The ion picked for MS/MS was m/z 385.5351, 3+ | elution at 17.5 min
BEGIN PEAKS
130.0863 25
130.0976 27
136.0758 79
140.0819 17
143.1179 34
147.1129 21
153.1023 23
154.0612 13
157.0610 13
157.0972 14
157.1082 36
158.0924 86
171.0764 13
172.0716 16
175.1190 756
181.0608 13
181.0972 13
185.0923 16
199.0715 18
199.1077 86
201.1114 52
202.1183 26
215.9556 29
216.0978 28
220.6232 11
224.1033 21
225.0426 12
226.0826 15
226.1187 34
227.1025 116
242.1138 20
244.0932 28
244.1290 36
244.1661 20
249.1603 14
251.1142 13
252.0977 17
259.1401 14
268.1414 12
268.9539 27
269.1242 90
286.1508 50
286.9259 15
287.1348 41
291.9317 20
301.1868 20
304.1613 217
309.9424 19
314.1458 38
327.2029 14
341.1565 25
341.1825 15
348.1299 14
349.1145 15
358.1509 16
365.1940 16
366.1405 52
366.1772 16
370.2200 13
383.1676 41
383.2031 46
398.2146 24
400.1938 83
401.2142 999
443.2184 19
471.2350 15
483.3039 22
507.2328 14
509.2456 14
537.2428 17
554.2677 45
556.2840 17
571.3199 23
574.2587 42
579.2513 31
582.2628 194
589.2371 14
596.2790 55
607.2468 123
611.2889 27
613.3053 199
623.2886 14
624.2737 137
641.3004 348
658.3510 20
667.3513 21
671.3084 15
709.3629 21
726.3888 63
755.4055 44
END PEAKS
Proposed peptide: NERPSGIPER - 99%
Formula: C47H79N17O17
Calculated monoisotopic mass: 1153.5840 Da
Precursor mass error: -0.4 ppm
Intensity explained: 67%
Backbone bonds with an ion: 8 of 9
Termini: one end was not made by the enzyme
Order not shown by the fragments: N1-E2
Fragment matches: internal PS-CO (157.10) | y(1)-H2O (157.11) | y(1)-NH3 (158.09) | y(1) (175.12) | internal PS (185.09) | internal PE-CO (199.11) | y(3)++ (201.11) | a(2) (216.10) | internal PSG-H2O (224.10) | b(2)-H2O (226.08) | internal PE (227.10) | internal PSG (242.11) | b(2) (244.09) | y(2)-H2O (286.15) | y(2)-NH3 (287.13) | y(2) (304.16) | b(3)-NH3 (383.17) | y(3)-H2O (383.20) | internal RPSG (398.21) | b(3) (400.19) | y(3) (401.21) | y(5) (571.32) | a(6) (613.31) | b(6)-H2O (623.29) | b(6)-NH3 (624.27) | b(6) (641.30) | y(6) (658.35) | y(7) (755.41)

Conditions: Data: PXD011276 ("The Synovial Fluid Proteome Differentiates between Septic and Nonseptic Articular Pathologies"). The biological source of the sample is Equus caballus. Conditions of this sample: material: synovial fluid; health: osteochondrosis; extract: ProteoMiner low-abundance protein enrichment, on-bead tryptic digest. Protease used: trypsin. The instrument was Q Exactive.